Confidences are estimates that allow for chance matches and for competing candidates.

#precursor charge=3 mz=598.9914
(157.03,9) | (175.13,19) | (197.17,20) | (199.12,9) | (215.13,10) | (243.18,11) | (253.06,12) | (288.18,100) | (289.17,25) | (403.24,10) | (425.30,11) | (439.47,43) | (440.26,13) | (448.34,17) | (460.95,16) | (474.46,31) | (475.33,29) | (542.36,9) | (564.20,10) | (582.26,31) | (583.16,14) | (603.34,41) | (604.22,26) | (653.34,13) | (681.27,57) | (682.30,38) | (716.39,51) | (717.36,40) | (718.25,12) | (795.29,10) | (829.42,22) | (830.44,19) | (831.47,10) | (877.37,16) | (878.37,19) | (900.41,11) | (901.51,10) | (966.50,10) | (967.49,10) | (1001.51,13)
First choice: HDLSEVLTALLEADLR
Assignment confidence: very high, 99%
Mods: none; Elemental formula: C78H131N21O27; Backbone bonds with an ion: 11 of 15; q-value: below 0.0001; Measured neutral mass: 1793.952 Da; Order not fixed by the main ion series: H1-D2, L3-E5, E12-A13
Fragment annotation:
157.03: y1-H2O
175.13: y1
253.06: b2
288.18: y2
403.24: y3
439.47: b8-H2O^2
448.34: b8^2
564.20: b5-H2O
582.26: b5
583.16: b5 isotope
603.34: y5
653.34: a6
681.27: b6
716.39: y6
829.42: y7
900.41: y8
966.50: b9
1001.51: y9

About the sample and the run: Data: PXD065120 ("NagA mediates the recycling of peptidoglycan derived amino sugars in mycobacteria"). Organism: Mycolicibacterium smegmatis. Conditions of this sample: material: whole cells; medium: Middlebrook 7H9; time: mid-exponential phase (OD600 0.8); genotype: nagA deletion mutant. Proteins were proteolysed with trypsin. Instrument | Orbitrap Fusion. The fragment scans are low resolution (about ±0.5 m/z).